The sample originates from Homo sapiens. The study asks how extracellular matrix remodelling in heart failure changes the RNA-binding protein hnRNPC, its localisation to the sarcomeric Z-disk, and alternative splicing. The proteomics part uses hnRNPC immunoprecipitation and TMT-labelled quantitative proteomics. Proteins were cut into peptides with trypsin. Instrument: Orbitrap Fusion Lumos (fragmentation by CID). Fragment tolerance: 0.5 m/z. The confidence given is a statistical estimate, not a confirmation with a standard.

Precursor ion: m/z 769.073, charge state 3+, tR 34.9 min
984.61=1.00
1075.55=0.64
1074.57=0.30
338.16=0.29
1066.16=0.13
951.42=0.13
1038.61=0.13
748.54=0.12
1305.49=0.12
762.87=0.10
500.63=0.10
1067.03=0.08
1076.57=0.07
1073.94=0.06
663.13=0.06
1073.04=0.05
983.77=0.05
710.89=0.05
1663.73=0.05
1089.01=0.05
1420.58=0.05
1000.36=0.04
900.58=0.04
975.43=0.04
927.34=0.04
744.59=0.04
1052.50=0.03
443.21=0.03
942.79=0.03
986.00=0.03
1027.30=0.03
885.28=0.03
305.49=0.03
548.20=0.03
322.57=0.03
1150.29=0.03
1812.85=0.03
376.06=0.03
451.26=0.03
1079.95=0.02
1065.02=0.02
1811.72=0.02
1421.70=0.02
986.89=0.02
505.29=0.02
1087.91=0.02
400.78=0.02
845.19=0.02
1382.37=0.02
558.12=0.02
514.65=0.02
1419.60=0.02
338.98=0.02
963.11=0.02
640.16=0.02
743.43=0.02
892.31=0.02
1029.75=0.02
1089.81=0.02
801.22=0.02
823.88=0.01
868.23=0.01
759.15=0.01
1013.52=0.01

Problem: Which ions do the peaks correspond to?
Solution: y2 at 338.16, y4 at 885.28, y4^2+ at 443.21, y5 at 1000.36, y5^2+ at 500.63, y6^2+ at 558.12, y11 at 1663.73, y13^2+ at 951.42, b2 at 505.29, b4 at 743.43, b5^2+ at 400.78, b7 at 1027.30, b9 at 1305.49, b10 at 1420.58, b12^2+ at 984.61, b13^2+ at 1066.16, b12-H2O^2+ at 975.43, a1 at 376.06, parent-H2O^3+ at 762.87, b10 M+1 at 1421.70

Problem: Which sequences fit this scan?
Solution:
- [+304.2071]-VTHTGQVYDDK[+304.2071]DYR: 99%

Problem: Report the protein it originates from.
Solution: NADH dehydrogenase [ubiquinone] iron-sulfur protein 6, mitochondrial (NDUFS6, O75380), residues 39 to 52.

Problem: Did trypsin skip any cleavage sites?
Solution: It contains 1, located after K11.

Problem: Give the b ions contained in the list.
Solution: b2, b4, b5, b7, b9, b10, b12 and b13.